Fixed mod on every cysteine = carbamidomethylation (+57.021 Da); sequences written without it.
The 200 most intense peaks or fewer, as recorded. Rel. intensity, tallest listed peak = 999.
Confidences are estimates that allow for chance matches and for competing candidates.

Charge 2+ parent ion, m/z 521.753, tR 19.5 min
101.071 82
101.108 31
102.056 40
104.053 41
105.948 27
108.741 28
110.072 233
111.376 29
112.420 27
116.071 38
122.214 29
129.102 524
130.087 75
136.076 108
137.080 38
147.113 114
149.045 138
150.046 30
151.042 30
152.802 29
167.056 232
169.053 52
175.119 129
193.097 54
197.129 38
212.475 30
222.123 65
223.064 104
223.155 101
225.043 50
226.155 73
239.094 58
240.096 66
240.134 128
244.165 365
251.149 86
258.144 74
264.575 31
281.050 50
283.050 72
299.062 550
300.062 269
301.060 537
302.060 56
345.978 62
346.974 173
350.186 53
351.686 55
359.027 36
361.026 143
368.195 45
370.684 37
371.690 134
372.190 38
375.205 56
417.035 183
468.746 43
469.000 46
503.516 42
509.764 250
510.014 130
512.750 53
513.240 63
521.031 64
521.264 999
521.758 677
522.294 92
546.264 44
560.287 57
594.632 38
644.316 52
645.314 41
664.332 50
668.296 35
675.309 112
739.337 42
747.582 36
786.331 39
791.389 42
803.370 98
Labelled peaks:
147.113 → y1
244.165 → y2
375.205 → y3
560.287 → y5
675.309 → y6
803.370 → y7
240.134 → b2
368.195 → b3
668.296 → b6
129.102 → y1-H2O
130.087 → y1-NH3
226.155 → y2-H2O
222.123 → b2-H2O
350.186 → b3-H2O
512.750 → p-H2O++
513.240 → p-NH3++
372.190 → internal KQD
101.071 → immonium Q
101.108 → immonium K
104.053 → immonium M
Assignment: (-17.03)-QKQDANMPK
Reliability: confident
Modifications: cyclisation to pyroglutamate on the N-terminus
Chemical formula: C43H71N13O15S
Calculated monoisotopic mass: 1041.4913 Da
Bond coverage: 6 of 8
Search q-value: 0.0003

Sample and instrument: Species of origin: Homo sapiens. Experimental condition: strain: HEK293; material: cultured cells; genotype: expressing wild-type SELENON (FLAG-tagged); treatment: sodium selenite; dose: 1 µM; extract: whole-cell lysate, gel-separated. Peptides were generated by digestion with trypsin. MS instrument: Q Exactive | fragmentation: HCD.